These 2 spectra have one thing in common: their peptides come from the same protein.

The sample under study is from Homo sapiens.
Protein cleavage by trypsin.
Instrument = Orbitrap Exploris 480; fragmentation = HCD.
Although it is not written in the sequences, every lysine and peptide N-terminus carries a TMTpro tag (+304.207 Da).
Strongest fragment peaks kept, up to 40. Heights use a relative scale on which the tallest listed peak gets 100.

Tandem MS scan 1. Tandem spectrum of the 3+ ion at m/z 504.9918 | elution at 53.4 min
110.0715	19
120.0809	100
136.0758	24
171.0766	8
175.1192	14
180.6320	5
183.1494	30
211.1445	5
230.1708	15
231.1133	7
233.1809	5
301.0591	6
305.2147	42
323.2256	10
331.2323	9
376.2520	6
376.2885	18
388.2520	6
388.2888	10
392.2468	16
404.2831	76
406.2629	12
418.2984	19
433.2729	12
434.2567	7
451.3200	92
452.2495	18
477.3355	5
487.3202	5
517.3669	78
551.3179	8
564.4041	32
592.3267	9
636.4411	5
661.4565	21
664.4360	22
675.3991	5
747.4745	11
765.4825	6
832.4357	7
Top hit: VIFTSPIK
ID confidence: 99%
Ion assignments:
- 120.0809: F immonium
- 183.1494: PI-CO internal
- 211.1445: PI internal
- 305.2147: tag ion
- 331.2323: y3^2+
- 376.2885: a1
- 404.2831: b1
- 451.3200: y1
- 517.3669: b2
- 564.4041: y2
- 636.4411: a3
- 661.4565: y3
- 664.4360: b3
- 747.4745: b4-H2O
- 765.4825: b4

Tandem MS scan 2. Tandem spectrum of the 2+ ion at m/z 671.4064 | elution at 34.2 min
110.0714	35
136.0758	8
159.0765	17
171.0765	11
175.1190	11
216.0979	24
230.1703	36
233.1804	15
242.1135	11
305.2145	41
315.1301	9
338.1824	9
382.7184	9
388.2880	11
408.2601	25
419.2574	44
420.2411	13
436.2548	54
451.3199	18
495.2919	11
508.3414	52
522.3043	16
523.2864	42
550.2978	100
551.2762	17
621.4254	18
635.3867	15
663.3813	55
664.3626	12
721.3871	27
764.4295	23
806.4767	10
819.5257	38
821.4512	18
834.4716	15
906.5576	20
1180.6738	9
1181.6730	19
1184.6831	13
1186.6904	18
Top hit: MSPTIGK
ID confidence: 99%
Ion assignments:
- 305.2145: tag ion
- 408.2601: a1
- 436.2548: b1
- 451.3199: y1
- 495.2919: a2
- 508.3414: y2
- 523.2864: b2
- 621.4254: y3
- 721.3871: b4
- 806.4767: a5
- 819.5257: y5
- 834.4716: b5
- 906.5576: y6

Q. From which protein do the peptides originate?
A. Exosome RNA helicase MTR4 (MTREX, P42285).

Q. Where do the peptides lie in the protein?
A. VIFTSPIK (185-192), MSPTIGK (543-549).

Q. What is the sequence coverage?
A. Coverage: 15 of 1042 residues, 1%.